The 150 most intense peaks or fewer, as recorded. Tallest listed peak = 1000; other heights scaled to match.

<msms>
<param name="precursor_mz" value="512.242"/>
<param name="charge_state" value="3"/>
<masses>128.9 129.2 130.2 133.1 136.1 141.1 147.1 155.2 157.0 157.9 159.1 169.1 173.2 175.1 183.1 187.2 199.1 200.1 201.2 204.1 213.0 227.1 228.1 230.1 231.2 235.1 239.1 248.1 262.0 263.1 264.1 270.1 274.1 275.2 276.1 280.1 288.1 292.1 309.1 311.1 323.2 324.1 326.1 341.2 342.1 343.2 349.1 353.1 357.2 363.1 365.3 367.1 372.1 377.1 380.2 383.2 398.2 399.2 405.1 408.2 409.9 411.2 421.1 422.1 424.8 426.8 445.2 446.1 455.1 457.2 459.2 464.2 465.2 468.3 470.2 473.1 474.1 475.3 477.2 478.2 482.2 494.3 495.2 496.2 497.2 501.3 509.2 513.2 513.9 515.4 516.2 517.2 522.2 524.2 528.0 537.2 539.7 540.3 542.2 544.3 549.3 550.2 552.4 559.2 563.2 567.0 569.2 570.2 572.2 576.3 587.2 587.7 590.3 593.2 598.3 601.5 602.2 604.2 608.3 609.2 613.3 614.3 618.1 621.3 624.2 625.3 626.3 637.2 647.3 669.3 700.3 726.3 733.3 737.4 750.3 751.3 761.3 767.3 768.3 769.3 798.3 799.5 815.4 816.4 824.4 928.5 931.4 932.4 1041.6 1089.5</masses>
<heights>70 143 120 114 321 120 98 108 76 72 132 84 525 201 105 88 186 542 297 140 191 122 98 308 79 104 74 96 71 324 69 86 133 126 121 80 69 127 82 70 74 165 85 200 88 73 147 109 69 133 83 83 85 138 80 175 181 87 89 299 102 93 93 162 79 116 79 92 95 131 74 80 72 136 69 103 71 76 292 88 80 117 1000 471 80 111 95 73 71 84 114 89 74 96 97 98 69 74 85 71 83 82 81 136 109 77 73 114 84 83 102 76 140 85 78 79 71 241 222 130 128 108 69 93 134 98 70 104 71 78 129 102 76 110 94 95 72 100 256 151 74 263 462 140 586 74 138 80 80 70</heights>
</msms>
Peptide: NIDNFYC(+57.02)IPGHGK
Est. probability: 99%
Chemical formula: C68H99N19O20S
Theoretical neutral mass: 1533.7034 Da
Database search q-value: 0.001
Protein's organism: Trichodesmium erythraeum
Residues the ladder does not order: N1-N4
Ions assigned:
imm. Y: 136.1
y1: 147.1
a2: 200.1
y2: 204.1
y3-H2O: 323.2
y3-NH3: 324.1
b3-NH3: 326.1
y3: 341.2
y4-H2O: 380.2
y4: 398.2
b4: 457.2
b7++: 464.2
y5-H2O: 477.2
y5: 495.2
y9++: 539.7
b9++: 569.2
b5-NH3: 587.2
b5: 604.2
y6: 608.3
b6: 767.3
y7: 768.3
y7 isotope: 769.3
y8: 931.4
y8 isotope: 932.4

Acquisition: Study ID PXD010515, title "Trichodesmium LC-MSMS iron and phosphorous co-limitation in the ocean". The sample analysed here came from Trichodesmium erythraeum IMS101. Sample details: strain: IMS101. The proteins had been digested by trypsin. The instrument used was Orbitrap Fusion. Fragment tolerance: 0.5 m/z.